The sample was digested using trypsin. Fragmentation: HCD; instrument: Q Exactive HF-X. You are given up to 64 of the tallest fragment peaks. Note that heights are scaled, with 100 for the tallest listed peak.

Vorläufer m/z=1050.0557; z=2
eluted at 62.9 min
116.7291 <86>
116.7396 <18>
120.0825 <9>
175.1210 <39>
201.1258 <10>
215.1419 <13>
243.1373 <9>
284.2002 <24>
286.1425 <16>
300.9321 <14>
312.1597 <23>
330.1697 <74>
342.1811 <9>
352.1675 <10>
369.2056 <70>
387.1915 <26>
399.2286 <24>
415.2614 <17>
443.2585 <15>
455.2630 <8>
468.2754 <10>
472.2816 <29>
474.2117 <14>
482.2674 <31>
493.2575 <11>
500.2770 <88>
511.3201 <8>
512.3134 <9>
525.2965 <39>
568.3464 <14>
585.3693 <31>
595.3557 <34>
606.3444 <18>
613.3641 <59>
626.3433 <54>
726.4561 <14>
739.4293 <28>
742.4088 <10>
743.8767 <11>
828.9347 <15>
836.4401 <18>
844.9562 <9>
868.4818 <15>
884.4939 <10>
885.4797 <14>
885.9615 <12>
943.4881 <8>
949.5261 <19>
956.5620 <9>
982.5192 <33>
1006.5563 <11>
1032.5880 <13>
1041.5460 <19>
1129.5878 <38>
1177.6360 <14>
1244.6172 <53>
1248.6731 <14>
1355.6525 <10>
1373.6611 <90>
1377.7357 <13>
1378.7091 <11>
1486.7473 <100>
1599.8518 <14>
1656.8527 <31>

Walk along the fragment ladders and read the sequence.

From precursor m/z 1050.0557 and charge 2+, the neutral mass comes to 2098.097 Da.

The y series is read from the C-terminus and starts from water plus a proton (19.018):
y1 175.1210: +156.1032 = R
y3 369.2056: +194.0846 = a gap that may be G + H (this step gives no order)
y4 468.2754: +99.0698 = V
y5 525.2965: +57.0211 = G
y6 626.3433: +101.0468 = T
y7 739.4293: +113.0860 = L/I
y8 868.4818: +129.0525 = E
y9 982.5192: +114.0374 = N
y10 1129.5878: +147.0686 = F
y11 1244.6172: +115.0294 = D
y12 1373.6611: +129.0439 = E
y13 1486.7473: +113.0862 = L/I
y15 1656.8527: +170.1054 = a gap that may be A + V, or G + L/I (this step gives no order)
Last y ion to whole peptide (MH+): 442.25 = a stretch that the mass alone does not identify

b ladder from the N-terminus, baseline proton = 1.007:
b2 215.1419: +214.1346 = a gap that may be L/I + T (this step gives no order)
b3 330.1697: +115.0278 = D
b4 443.2585: +113.0888 = L/I
b5 500.2770: +57.0185 = G
b6 613.3641: +113.0871 = L/I

Reading, N- to C-terminus: {214.1346}DLGLLEDFNELTGV{194.0846}R (unresolved stretches are given as masses). Leu and Ile weigh the same, so both are written L.

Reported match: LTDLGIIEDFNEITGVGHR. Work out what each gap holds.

- LT: calculated 214.132, observed 214.1346
- GH: calculated 194.080, observed 194.0846
Its calculated mass is 2098.069 Da, and the precursor gives 2098.097.

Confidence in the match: confident
Labelled peaks: {"y1": 175.1210, "y3": 369.2056, "y4": 468.2754, "y5": 525.2965, "y6": 626.3433, "y7": 739.4293, "y8": 868.4818, "y9": 982.5192, "y10": 1129.5878, "y11": 1244.6172, "y12": 1373.6611, "y13": 1486.7473, "y13^2+": 743.8767, "y15": 1656.8527, "y15^2+": 828.9347, "y16^2+": 885.4797, "b2": 215.1419, "b3": 330.1697, "b4": 443.2585, "b5": 500.2770, "b6": 613.3641, "y12-18": 1355.6525, "b3-18": 312.1597, "b5-18": 482.2674, "b6-18": 595.3557, "a4": 415.2614, "a5": 472.2816, "a6": 585.3693, "p-17^2+": 1041.5460, "internal IE": 243.1373, "internal LGI": 284.2002, "internal DLG": 286.1425, "internal TDLG": 387.1915, "internal DLGI": 399.2286, "imm. F": 120.0825}